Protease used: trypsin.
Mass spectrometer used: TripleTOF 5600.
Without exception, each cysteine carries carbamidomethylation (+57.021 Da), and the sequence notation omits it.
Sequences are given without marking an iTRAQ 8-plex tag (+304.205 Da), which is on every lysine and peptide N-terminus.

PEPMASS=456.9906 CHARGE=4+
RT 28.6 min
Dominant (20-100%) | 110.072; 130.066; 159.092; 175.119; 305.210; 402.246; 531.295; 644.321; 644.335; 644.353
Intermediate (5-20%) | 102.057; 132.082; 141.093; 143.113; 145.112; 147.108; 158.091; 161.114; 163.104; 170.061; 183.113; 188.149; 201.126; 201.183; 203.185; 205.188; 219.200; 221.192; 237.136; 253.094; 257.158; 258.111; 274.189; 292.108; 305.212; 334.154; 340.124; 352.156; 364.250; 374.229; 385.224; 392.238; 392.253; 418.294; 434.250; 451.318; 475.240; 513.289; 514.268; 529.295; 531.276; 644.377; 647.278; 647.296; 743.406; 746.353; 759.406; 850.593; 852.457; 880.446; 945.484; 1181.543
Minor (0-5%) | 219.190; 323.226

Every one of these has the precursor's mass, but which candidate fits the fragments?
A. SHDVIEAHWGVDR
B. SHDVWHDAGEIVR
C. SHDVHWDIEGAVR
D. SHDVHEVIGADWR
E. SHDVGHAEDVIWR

Choose C, SHDVHWDIEGAVR. Matched b and y ions by option: 5 for A, 9 for B, 14 for C, 7 for D and 5 for E.

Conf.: 99%
Peak labels:
y1: 175.119
y2: 274.189
y4: 402.246
y5: 531.295
y6: 644.377
y7: 759.406
y8: 945.484
b1: 392.238
b2: 529.295
b3: 644.335
b4: 743.406
b5: 880.446
b7: 1181.543
b9^3+: 475.240
y1-NH3: 158.091
y2-NH3: 257.158
y4-NH3: 385.224
y5-NH3: 514.268
a1: 364.250
internal VH: 237.136
internal HD: 253.094
internal EGA: 258.111
Imm-E: 102.057
Imm-H: 110.072
Imm-W: 159.092
whole tag: 305.212